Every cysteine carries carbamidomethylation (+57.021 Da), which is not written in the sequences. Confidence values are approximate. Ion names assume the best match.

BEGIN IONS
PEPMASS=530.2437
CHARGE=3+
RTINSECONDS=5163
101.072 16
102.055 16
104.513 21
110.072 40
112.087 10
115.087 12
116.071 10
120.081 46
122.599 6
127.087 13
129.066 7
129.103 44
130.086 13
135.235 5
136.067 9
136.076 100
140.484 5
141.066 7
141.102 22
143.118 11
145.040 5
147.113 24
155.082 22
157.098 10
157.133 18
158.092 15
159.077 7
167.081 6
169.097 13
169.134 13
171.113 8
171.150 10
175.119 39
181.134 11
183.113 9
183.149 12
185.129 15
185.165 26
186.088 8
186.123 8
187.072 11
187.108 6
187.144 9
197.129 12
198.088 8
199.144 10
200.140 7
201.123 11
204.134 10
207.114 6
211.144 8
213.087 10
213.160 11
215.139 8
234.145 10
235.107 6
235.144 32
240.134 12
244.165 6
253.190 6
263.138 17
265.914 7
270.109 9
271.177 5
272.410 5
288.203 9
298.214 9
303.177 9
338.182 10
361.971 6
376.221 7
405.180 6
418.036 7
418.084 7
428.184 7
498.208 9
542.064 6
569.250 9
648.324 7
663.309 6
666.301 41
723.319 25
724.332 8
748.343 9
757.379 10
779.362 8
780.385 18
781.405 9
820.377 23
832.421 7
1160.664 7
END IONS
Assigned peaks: y1 = 175.119; y2 = 338.182; y3 = 498.208; y4 = 569.250; y5 = 666.301; y6 = 723.319; y7 = 820.377; b2 = 157.098; y1-NH3 = 158.092; a2 = 129.103; internal GPD = 270.109; immonium R-NH3 = 112.087; immonium Y = 136.076
Candidate: VGPDSAGANPGPACYR - very high, 99%
Mods: only the fixed ones
Monoisotopic mass: 1587.7100 Da
Mass error: -0.5 ppm
Backbone bonds with an ion: 8 of 15
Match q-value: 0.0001
Species: Bordetella bronchiseptica
Neutral mass: 1587.709 Da
Order taken from the database: V1-G2, P3-N9

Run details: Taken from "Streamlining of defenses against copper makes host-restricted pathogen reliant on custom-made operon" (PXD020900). Derived from Bordetella bronchiseptica. Sample details: material: cells; medium: Stainer-Scholte medium. Digestion enzyme: trypsin. Measurements were performed with Q Exactive as the instrument.